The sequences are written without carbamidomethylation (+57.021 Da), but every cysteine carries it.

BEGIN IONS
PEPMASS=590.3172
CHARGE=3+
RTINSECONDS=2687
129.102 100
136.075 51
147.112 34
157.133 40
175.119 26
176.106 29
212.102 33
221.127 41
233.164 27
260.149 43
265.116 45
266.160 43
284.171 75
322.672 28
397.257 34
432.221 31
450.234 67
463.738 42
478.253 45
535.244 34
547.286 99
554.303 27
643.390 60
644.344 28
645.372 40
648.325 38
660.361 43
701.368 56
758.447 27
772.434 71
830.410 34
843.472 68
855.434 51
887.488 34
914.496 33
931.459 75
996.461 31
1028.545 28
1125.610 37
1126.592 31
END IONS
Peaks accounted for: 147.11 [y1] | 284.17 [y2] | 397.26 [y3] | 643.39 [y5] | 772.43 [y6] | 843.47 [y7] | 914.50 [y8] | 1028.55 [y9] | 1125.61 [y10] | 660.36 [y12++] | 450.23 [b4] | 547.29 [b5] | 644.34 [b6] | 322.67 [b6++] | 855.43 [b8] | 463.74 [b9++] | 129.10 [y1-H2O] | 266.16 [y2-H2O] | 554.30 [y10-H2O++] | 432.22 [b4-H2O] | 212.10 [internal PN]
Suggested sequence: KFSSPPPNAAEFVIHK - 99%
Modifications: none | Theoretical neutral mass: 1767.9308 Da | Error: -0.6 ppm | Matched intensity: 58% | Backbone bonds with an ion: 11 of 15 | Precursor neutral mass: 1767.930 Da | Order taken from the database: K1-S4, F12-V13

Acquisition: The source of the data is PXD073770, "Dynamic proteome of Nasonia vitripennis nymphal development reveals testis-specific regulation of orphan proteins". The biological material was derived from Nasonia vitripennis. The digesting enzyme was trypsin. The peptides were measured on Q Exactive HF.